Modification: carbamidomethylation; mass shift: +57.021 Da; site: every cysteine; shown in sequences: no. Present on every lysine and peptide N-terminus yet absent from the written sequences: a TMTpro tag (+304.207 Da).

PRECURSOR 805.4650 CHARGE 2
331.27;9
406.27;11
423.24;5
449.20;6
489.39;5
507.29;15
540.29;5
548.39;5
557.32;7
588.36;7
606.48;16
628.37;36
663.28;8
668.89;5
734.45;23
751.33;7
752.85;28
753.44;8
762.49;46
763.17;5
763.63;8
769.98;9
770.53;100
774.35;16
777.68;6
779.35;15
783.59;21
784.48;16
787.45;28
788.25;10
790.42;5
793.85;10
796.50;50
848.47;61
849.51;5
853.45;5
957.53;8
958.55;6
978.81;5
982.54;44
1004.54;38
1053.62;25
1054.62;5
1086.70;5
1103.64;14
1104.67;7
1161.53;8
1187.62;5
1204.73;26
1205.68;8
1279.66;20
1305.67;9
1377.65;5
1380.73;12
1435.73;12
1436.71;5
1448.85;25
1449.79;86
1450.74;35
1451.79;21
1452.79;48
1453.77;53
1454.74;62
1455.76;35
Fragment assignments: y(3) +FTR 423.24, y(6) +VQT 751.33, y(7) +P 848.47, y(9) +GV 1004.54, y(10) +V 1103.64, y(11) +T 1204.73, b(1) +T 406.27, b(2) +T 507.29, b(3) +V 606.48, b(4) +G 663.28, b(5) +V 762.49, b(8) +PVQ 1086.70, b(11) +TFT 1435.73, b(2)-H2O 489.39, b(3)-H2O 588.36, a(5) or y(6)-NH3 734.45, parent-H2O++ 796.50, y(7) isotope 849.51, y(10) isotope 1104.67, y(11) isotope 1205.68, b(11) isotope 1436.71
Candidates:
1. TTVGVPVQTFTR (99%)
Theoretical neutral mass: 1608.9160 Da
Share of listed intensity explained: 30%
Bonds covered: 9 of 11
Neutral mass: 1608.915 Da
Order not shown by the fragments: V7-Q8, F10-T11

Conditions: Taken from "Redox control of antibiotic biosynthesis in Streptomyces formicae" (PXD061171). Sample: Streptomyces formicae. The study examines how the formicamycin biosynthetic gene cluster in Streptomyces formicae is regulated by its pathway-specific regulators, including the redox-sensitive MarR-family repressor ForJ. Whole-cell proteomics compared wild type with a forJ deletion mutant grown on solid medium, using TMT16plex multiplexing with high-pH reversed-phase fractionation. Sample conditions: material: whole-cell biomass; medium: SFM agar; time: 5 days growth. Enzymatic digestion was performed using trypsin. Fragmentation by CID; spectra measured on Orbitrap Eclipse. Fragments were measured at unit resolution, so match them within 0.5 m/z.